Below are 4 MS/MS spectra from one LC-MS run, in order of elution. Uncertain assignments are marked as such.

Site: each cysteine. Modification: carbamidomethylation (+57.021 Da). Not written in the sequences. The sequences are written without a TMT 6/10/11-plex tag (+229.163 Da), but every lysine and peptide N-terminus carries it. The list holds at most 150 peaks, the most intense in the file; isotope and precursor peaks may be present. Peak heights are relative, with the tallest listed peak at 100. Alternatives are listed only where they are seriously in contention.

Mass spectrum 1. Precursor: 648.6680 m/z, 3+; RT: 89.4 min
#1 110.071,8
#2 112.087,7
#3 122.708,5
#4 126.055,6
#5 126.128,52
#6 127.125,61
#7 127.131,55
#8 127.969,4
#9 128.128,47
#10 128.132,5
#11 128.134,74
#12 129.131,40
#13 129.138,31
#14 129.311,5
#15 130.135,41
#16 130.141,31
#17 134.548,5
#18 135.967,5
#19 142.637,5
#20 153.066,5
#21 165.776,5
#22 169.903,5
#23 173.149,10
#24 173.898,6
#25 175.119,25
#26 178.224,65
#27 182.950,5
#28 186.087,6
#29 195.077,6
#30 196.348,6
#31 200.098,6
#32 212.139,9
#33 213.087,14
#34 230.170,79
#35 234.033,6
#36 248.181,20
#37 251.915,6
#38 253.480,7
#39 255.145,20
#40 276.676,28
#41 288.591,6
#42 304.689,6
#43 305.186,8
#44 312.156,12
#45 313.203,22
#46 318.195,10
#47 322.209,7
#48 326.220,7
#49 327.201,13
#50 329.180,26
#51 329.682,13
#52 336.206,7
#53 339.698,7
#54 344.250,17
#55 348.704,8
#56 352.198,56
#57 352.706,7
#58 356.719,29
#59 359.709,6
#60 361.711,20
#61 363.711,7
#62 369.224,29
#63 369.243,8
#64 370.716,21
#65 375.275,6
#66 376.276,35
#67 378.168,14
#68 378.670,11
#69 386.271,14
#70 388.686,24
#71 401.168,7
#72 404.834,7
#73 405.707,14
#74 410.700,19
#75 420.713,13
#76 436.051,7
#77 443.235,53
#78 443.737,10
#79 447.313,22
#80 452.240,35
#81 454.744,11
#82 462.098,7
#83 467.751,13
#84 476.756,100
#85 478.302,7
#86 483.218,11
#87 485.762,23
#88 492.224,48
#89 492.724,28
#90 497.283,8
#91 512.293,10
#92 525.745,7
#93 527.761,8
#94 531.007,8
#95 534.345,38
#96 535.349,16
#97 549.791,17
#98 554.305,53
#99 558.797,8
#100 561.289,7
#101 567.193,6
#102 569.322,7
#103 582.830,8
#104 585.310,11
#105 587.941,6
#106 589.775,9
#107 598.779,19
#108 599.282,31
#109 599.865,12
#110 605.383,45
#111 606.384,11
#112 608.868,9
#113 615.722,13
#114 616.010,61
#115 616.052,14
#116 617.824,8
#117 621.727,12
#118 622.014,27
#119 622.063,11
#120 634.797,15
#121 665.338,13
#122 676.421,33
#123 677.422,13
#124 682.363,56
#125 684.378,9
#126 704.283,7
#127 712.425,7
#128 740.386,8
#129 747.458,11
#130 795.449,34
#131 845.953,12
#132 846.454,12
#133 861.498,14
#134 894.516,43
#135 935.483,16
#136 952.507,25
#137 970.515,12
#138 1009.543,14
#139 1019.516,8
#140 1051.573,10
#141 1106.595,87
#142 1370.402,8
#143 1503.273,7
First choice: RPS(+79.97)TSPDVLQGQPPR
Match confidence: 70%
Also possible: RPSTS(+79.97)PDVLQGQPPR, 20%; RPST(+79.97)SPDVLQGQPPR, 5%
Ions assigned (best match):
m/z 175.119: y1
m/z 369.224: y3
m/z 497.283: y4
m/z 554.305: y5
m/z 682.363: y6
m/z 795.449: y7
m/z 894.516: y8
m/z 1009.543: y9
m/z 1106.595: y10
m/z 386.271: b1
m/z 525.745: b7^2
m/z 255.145: y2-17
m/z 352.198: y3-17
m/z 665.338: y6-17
m/z 276.676: b3-98^2
m/z 327.201: b4-98^2
m/z 370.716: b5-98^2
m/z 410.700: b5-18^2
m/z 952.507: b7-98
m/z 476.756: b7-98^2
m/z 1051.573: b8-98
m/z 582.830: b9-98^2
m/z 616.010: prec-98^3
m/z 312.156: internal-PDV
m/z 401.168: internal-TSPD
m/z 112.087: Imm-R-17
m/z 230.170: whole tag
m/z 126.128: reporter ion
m/z 127.125: reporter ion
m/z 127.131: reporter ion
m/z 128.128: reporter ion
m/z 128.132: reporter ion
m/z 128.134: reporter ion
m/z 129.131: reporter ion
m/z 129.138: reporter ion
m/z 130.135: reporter ion
m/z 130.141: reporter ion

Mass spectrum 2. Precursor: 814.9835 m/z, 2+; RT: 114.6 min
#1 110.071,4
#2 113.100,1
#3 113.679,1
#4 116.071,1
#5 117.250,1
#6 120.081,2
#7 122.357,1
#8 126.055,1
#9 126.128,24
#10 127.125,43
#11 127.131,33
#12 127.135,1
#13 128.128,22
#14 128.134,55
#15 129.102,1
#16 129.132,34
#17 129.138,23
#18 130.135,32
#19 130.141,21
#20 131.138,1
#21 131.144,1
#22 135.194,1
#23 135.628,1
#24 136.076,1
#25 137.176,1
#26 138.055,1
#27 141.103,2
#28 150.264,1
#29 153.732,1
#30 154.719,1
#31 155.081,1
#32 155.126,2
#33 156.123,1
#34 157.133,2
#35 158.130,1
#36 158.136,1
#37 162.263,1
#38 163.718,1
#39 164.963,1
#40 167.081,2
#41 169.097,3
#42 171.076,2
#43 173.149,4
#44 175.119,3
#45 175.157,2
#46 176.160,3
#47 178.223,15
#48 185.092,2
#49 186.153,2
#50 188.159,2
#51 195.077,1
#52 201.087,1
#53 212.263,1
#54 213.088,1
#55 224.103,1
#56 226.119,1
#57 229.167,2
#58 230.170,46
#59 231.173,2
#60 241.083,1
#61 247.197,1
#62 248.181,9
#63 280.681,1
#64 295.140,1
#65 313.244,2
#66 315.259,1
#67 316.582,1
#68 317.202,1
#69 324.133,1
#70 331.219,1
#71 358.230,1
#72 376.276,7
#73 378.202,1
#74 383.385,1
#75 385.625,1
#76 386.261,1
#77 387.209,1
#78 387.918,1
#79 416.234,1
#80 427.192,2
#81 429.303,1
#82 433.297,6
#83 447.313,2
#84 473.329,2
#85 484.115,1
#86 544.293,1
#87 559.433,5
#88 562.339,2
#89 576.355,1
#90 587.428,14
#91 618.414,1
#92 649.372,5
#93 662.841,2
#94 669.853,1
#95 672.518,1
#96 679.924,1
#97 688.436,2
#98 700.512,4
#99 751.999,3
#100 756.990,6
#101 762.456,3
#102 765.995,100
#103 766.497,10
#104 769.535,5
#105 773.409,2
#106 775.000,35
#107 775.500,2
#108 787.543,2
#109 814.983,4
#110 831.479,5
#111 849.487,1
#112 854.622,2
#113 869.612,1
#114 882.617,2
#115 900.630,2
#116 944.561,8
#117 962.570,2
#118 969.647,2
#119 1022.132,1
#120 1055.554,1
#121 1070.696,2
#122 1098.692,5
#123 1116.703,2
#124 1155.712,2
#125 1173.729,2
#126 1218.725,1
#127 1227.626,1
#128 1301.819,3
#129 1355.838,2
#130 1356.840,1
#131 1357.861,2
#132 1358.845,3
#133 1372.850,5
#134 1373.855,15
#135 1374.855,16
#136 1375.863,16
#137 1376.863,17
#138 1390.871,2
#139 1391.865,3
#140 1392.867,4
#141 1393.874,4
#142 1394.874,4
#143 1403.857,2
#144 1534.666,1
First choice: KLS(+79.97)LSEGK
Match confidence: 95%
Ions assigned:
m/z 376.276: y1
m/z 433.297: y2
m/z 562.339: y3
m/z 649.372: y4
m/z 762.456: y5
m/z 587.428: b1
m/z 700.512: b2
m/z 831.479: y6-98
m/z 944.561: y7-98
m/z 769.535: b3-98
m/z 882.617: b4-98
m/z 969.647: b5-98
m/z 1098.692: b6-98
m/z 1155.712: b7-98
m/z 559.433: a1
m/z 672.518: a2
m/z 765.995: prec-98^2
m/z 814.983: prec^2
m/z 230.170: whole tag
m/z 126.128: reporter ion
m/z 127.125: reporter ion
m/z 127.131: reporter ion
m/z 127.135: reporter ion
m/z 128.128: reporter ion
m/z 128.134: reporter ion
m/z 129.132: reporter ion
m/z 129.138: reporter ion
m/z 130.135: reporter ion
m/z 130.141: reporter ion
m/z 131.138: reporter ion
m/z 131.144: reporter ion
m/z 231.173: whole tag isotope
m/z 766.497: prec-98^2 isotope

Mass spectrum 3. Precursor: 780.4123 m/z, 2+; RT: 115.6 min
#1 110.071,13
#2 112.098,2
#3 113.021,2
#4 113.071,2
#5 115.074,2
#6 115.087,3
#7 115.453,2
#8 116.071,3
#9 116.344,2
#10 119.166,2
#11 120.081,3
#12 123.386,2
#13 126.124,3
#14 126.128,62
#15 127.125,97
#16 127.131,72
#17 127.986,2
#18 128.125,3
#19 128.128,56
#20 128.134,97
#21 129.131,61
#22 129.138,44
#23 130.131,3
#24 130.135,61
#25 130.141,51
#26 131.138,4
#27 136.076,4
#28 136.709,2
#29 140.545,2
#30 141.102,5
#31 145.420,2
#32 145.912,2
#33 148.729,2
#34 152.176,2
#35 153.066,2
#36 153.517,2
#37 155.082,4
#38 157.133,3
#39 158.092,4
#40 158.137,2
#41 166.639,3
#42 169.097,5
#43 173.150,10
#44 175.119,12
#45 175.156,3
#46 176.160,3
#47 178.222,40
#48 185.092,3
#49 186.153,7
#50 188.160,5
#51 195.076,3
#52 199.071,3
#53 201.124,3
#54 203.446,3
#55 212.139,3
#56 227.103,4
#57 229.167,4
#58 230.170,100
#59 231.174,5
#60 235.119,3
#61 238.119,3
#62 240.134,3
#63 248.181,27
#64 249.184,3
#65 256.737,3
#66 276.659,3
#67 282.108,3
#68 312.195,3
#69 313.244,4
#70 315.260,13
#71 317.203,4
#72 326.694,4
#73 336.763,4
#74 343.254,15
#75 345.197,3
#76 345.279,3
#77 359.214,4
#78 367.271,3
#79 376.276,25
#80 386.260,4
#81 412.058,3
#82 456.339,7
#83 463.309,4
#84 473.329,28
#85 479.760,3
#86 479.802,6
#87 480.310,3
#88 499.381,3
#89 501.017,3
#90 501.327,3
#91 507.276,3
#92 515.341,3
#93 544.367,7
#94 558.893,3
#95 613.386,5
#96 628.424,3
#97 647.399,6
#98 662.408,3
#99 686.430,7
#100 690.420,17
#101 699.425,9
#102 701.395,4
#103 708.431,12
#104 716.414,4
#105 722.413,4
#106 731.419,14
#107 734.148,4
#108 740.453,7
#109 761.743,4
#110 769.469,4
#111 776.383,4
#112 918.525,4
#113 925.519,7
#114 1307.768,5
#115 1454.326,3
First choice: IIETM(+15.99)SS(+79.97)PK
Match confidence: 60%
Also possible: IIETM(+15.99)S(+79.97)SPK, 20%; IIET(+79.97)M(+15.99)SSPK, 20%
Ions assigned (best match):
m/z 376.276: y1
m/z 473.329: y2
m/z 343.254: b1
m/z 456.339: b2
m/z 686.430: b4
m/z 769.469: b5-64
m/z 315.260: a1
m/z 731.419: prec-98^2
m/z 230.170: whole tag
m/z 126.124: reporter ion
m/z 126.128: reporter ion
m/z 127.125: reporter ion
m/z 127.131: reporter ion
m/z 128.125: reporter ion
m/z 128.128: reporter ion
m/z 128.134: reporter ion
m/z 129.131: reporter ion
m/z 129.138: reporter ion
m/z 130.131: reporter ion
m/z 130.135: reporter ion
m/z 130.141: reporter ion
m/z 131.138: reporter ion
m/z 231.174: whole tag isotope

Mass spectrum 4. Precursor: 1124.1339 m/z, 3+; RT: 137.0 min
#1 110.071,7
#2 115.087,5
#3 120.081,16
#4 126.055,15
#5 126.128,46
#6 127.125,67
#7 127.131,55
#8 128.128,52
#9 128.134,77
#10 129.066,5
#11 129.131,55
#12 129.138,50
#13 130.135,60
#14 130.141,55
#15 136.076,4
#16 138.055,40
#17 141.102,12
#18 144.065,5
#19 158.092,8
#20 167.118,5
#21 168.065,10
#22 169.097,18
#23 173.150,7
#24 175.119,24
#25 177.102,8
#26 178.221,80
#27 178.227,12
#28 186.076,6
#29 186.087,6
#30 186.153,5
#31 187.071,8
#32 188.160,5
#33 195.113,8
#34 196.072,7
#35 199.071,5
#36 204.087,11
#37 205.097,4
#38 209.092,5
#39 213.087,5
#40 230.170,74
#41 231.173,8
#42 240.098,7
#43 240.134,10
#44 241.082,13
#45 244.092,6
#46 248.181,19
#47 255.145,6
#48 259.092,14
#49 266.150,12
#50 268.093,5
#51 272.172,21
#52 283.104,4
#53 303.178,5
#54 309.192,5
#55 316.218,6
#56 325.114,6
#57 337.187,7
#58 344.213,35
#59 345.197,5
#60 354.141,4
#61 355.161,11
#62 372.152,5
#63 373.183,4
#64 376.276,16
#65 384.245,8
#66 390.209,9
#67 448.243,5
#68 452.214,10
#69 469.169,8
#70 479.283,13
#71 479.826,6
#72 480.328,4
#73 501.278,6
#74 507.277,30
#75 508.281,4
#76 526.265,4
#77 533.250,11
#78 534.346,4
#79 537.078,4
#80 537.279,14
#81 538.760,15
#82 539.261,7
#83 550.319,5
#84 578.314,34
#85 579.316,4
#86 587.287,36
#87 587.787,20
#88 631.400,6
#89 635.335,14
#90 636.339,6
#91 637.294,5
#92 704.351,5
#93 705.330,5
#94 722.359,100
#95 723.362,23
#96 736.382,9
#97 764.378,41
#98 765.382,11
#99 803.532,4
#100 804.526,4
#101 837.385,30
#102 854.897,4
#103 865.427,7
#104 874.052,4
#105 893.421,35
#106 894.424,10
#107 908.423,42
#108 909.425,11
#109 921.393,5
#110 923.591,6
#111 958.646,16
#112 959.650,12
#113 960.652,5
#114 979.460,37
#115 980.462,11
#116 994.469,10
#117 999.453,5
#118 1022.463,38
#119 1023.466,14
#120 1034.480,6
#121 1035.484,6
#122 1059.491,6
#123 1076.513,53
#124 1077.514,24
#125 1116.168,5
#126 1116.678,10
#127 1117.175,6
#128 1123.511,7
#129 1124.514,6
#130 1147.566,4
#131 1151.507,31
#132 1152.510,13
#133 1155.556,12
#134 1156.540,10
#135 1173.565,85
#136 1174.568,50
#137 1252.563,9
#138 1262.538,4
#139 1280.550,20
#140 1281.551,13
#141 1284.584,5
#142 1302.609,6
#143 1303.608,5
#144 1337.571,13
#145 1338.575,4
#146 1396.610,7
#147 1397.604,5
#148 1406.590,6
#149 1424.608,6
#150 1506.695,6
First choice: NYAGEEEEEGSGS(+79.97)SEGFEPPAADGQFSGAR
Match confidence: 45%
Also possible: NYAGEEEEEGSGSS(+79.97)EGFEPPAADGQFSGAR, 45%; NYAGEEEEEGS(+79.97)GSSEGFEPPAADGQFSGAR, 5%
Ions assigned (best match):
m/z 175.119: y1
m/z 303.178: y3
m/z 390.209: y4
m/z 537.279: y5
m/z 722.359: y7
m/z 837.385: y8
m/z 908.423: y9
m/z 979.460: y10
m/z 1076.513: y11
m/z 538.760: y11^2
m/z 1173.565: y12
m/z 587.287: y12^2
m/z 1302.609: y13
m/z 1506.695: y15
m/z 344.213: b1
m/z 507.277: b2
m/z 578.314: b3
m/z 635.335: b4
m/z 764.378: b5
m/z 893.421: b6
m/z 1022.463: b7
m/z 1151.507: b8
m/z 1280.550: b9
m/z 1337.571: b10
m/z 1424.608: b11
m/z 158.092: y1-17
m/z 373.183: y4-17
m/z 704.351: y7-18
m/z 705.330: y7-17
m/z 1059.491: y11-17
m/z 1155.556: y12-18
m/z 1156.540: y12-17
m/z 1262.538: b9-18
m/z 1406.590: b11-18
m/z 316.218: a1
m/z 479.283: a2
m/z 550.319: a3
m/z 736.382: a5
m/z 865.427: a6
m/z 994.469: a7
m/z 1123.511: a8
m/z 1396.610: a11
m/z 129.066: internal-AG
m/z 141.102: internal-PA-28
m/z 167.118: internal-PP-28
m/z 169.097: internal-PA
m/z 177.102: internal-GF-28
m/z 186.087: internal-GQ
m/z 187.071: internal-GE
m/z 195.113: internal-PP
m/z 205.097: internal-GF
m/z 240.134: internal-PAA
m/z 241.082: internal-EE-18
m/z 244.092: internal-ADG
m/z 259.092: internal-EE
m/z 266.150: internal-PPA
m/z 337.187: internal-PPAA
m/z 355.161: internal-PAAD
m/z 372.152: internal-ADGQ
m/z 452.214: internal-PPAAD
m/z 120.081: Imm-F
m/z 136.076: Imm-Y
m/z 230.170: whole tag
m/z 126.128: reporter ion
m/z 127.125: reporter ion
m/z 127.131: reporter ion
m/z 128.128: reporter ion
m/z 128.134: reporter ion
m/z 129.131: reporter ion
m/z 129.138: reporter ion
m/z 130.135: reporter ion
m/z 130.141: reporter ion
m/z 231.173: whole tag isotope
m/z 508.281: b2 isotope
m/z 539.261: y11^2 isotope
m/z 579.316: b3 isotope
m/z 587.787: y12^2 isotope
m/z 636.339: b4 isotope
m/z 723.362: y7 isotope
m/z 765.382: b5 isotope
m/z 894.424: b6 isotope
m/z 909.425: y9 isotope
m/z 980.462: y10 isotope
m/z 1023.466: b7 isotope
m/z 1077.514: y11 isotope
m/z 1124.514: a8 isotope
m/z 1152.510: b8 isotope
m/z 1174.568: y12 isotope
m/z 1281.551: b9 isotope
m/z 1303.608: y13 isotope
m/z 1338.575: b10 isotope
m/z 1397.604: a11 isotope

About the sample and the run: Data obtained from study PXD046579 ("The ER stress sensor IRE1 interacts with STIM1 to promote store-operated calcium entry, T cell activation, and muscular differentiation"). The analysed material came from Mus musculus. Experimental condition: strain: mouse embryonic fibroblasts; material: cells; medium: 25 mM glucose medium; extract: Fe-NTA phosphopeptide enrichment; mixed genotypes: IRE1 knockout and IRE1 knockout with IRE1-HA re-expression. The enzyme used for digestion was trypsin. Setup: Orbitrap Fusion Lumos, HCD.